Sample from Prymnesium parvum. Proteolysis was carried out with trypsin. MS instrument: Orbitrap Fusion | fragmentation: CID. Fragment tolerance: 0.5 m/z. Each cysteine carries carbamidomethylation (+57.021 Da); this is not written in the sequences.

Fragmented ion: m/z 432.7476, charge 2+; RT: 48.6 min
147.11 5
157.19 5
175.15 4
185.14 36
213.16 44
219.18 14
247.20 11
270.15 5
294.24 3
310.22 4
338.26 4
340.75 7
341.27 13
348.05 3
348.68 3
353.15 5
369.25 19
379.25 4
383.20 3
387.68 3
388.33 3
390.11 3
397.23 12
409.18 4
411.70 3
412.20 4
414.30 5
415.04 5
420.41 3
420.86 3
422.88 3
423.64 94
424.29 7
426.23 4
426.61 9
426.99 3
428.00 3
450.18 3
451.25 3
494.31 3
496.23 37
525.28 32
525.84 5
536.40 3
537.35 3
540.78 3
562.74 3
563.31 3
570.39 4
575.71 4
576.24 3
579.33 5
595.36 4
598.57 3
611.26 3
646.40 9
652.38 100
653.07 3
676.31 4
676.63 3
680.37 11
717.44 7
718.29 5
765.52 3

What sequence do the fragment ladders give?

The precursor at m/z 432.7476, charge 2+, has a neutral mass of 863.481 Da.

y-ion ladder, read starting at the C-terminus, from H2O plus a proton (19.018):
y1 175.15: +156.13 = R
y2 338.26: +163.11 = Y
y3 409.18: +70.92 = A
y4 496.23: +87.05 = S
y5 595.36: +99.13 = V
y6 652.38: +57.02 = G
Last y ion to whole peptide (MH+): 212.11 = a gap, perhaps D + P, or L/I + V

Beginning at a proton (1.007), read the b ions from the N-terminus:
b2 213.16: +212.15 = a gap, perhaps D + P, or L/I + V
b3 270.15: +56.99 = G
b4 369.25: +99.10 = V

So far the sequence reads [212.15 Da]GVSAYR, with masses in place of the unread parts.

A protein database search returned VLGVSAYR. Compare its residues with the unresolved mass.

- VL: calculated 212.152, observed 212.15
The whole peptide comes to 863.487 Da, against 863.481 measured.

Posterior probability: 99%
Fragment assignments:
y1: 175.15
a2: 185.14
b2: 213.16
b3: 270.15
y2: 338.26
a4: 341.27
b4: 369.25
y3: 409.18
prec-H2O^2: 423.64
y4: 496.23
y5: 595.36
y6: 652.38